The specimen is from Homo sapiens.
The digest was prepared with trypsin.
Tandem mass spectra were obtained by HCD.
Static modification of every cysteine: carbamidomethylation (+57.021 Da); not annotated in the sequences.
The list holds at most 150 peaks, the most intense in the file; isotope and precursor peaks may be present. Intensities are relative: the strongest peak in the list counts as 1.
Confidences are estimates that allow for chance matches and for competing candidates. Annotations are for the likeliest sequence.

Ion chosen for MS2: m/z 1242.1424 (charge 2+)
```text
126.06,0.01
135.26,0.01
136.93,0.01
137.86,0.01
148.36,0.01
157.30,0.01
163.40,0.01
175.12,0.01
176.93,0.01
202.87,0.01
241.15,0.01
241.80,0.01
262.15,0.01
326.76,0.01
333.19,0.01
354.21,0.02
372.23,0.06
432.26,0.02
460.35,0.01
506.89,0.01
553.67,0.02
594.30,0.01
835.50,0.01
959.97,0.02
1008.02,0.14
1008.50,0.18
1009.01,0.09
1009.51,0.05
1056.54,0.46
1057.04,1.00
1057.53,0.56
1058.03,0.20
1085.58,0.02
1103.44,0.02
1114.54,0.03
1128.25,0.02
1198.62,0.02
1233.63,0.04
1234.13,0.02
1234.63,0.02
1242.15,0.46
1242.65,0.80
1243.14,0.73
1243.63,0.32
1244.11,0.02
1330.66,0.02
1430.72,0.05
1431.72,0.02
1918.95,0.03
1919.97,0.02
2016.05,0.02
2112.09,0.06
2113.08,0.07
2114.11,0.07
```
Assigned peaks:
mz,ion
175.12,y1 +R
262.15,y2 +S
333.19,y3 +A
432.26,y4 +V
1198.62,y11
1430.72,y13 +TM
1008.02,y18++
2112.09,y19 +P
1056.54,y19++
372.23,b3 +KKD
354.21,b3-H2O
1233.63,prec-NH3++
1242.15,prec++
1057.04,y19++ iso1
1057.53,y19++ iso2
1058.03,y19++ iso3
1234.13,prec-NH3++ iso1
1234.63,prec-NH3++ iso2
1242.65,prec++ iso1
1243.14,prec++ iso2
1431.72,y13 iso1
2113.08,y19 iso1
Suggested sequence: KKDPPPYNLTMFTGNAYIVASR
Match probability: 90%
Alternatives: n/a
Modified residues: none; Molecular formula: C113H175N29O32S; Mass error: +1.0 ppm; Cleavages seen: 8 of 21; Protein match: Beta-1,3-galactosyl-O-glycosyl-glycoprotein beta-1,6-N-acetylglucosaminyltransferase 3 (GCNT3, O95395); Residues: 282-303; Protein's organism: Homo sapiens; Observed mass: 2482.270 Da; Order not fixed by the main ion series: K1-D3, P5-L9, T10-M11, F12-I18